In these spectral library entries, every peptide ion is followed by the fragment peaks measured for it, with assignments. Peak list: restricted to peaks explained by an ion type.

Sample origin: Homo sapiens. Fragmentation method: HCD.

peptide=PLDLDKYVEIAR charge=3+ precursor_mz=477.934
```text
136.076   48 [immonium Y]
158.093   11 [y1-NH3]
175.119   41 [y1]
183.149   56 [a2]
201.124   37 [internal LD-CO]
211.144   14 [b2]
229.118   24 [internal LD]
229.130   13 [y2-NH3]
244.130   23 [internal DK]
246.156   16 [y2]
294.181   9 [y5(2+)]
326.171   30 [b3]
344.147   11 [internal DLD]
359.241   34 [y3]
457.229   9 [internal LDLD]
488.283   69 [y4]
520.276   13 [internal LDKY]
554.279   13 [b5]
587.352   100 [y5]
611.324   9 [y10(2+)]
667.868   13 [y11(2+)]
750.415   85 [y6]
878.515   22 [y7]
```
Confidence in the match: near certain

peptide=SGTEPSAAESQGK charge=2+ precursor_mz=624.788
```text
145.061   3 [b2]
185.092   5 [internal PS]
203.103   2 [internal TE-CO]
204.134   5 [y2]
213.087   12 [internal TE-H2O]
218.113   2 [a3]
228.097   31 [b3-H2O]
231.097   5 [internal TE]
246.108   17 [b3]
347.156   4 [a4]
357.139   32 [b4-H2O]
375.150   9 [b4]
419.224   10 [y4]
437.716   28 [y9(2+)]
456.208   2 [internal PSAAE]
543.757   2 [y11-H2O(2+)]
548.266   6 [y5]
619.307   13 [y6]
690.342   10 [y7]
777.374   14 [y8]
856.417   4 [y9-H2O]
857.405   5 [y9-NH3]
874.425   100 [y9]
985.455   2 [y10-H2O]
1003.471   4 [y10]
```
Confidence in the match: near certain

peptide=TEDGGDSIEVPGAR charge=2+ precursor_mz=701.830
```text
102.055   9 [immonium E]
175.118   11 [y1]
201.123   7 [internal SI]
203.102   54 [a2]
226.117   5 [internal PGA]
229.118   7 [internal EV]
231.097   37 [b2]
345.103   12 [internal DGGD]
346.124   15 [b3]
383.200   8 [y4-NH3]
400.229   100 [y4]
499.296   27 [y5]
628.343   43 [y6]
741.424   19 [y7]
828.455   30 [y8]
943.477   10 [y9]
1000.499   7 [y10]
1057.521   22 [y11]
1172.552   45 [y12]
```
Confidence in the match: near certain

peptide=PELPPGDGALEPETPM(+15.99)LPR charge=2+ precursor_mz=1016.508
```text
199.108   3 [a2]
227.102   11 [b2]
231.097   10 [internal ET]
272.172   3 [y2]
340.186   6 [b3]
367.160   9 [internal PPGD]
629.343   4 [y5]
706.341   3 [b7]
730.387   3 [y6]
798.391   4 [y15(2+)]
814.917   29 [y16-CH4SO(2+)]
837.905   3 [y16-H2O(2+)]
846.915   100 [y16(2+)]
892.483   9 [y8-CH4SO]
903.461   6 [y17(2+)]
956.483   17 [y8]
1076.531   7 [b11]
1085.523   4 [y9]
1198.605   4 [y10]
1262.666   4 [y12-CH4SO]
1326.663   7 [y12]
1531.765   5 [y15-CH4SO]
1595.780   5 [y15]
1692.828   3 [y16]
```
Confidence in the match: near certain

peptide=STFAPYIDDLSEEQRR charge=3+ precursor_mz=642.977
```text
120.081   34 [immonium F]
158.092   10 [y1-NH3]
161.092   8 [a2]
175.119   8 [y1]
189.087   9 [b2]
233.128   11 [internal PY-CO]
261.123   10 [internal PY]
318.144   28 [b3-H2O]
336.155   10 [b3]
459.239   12 [y7(2+)]
516.756   14 [y8(2+)]
630.812   12 [y10(2+)]
712.344   14 [y11(2+)]
760.869   100 [y12(2+)]
796.387   30 [y13(2+)]
869.922   34 [y14(2+)]
917.487   13 [y7]
```
Confidence in the match: near certain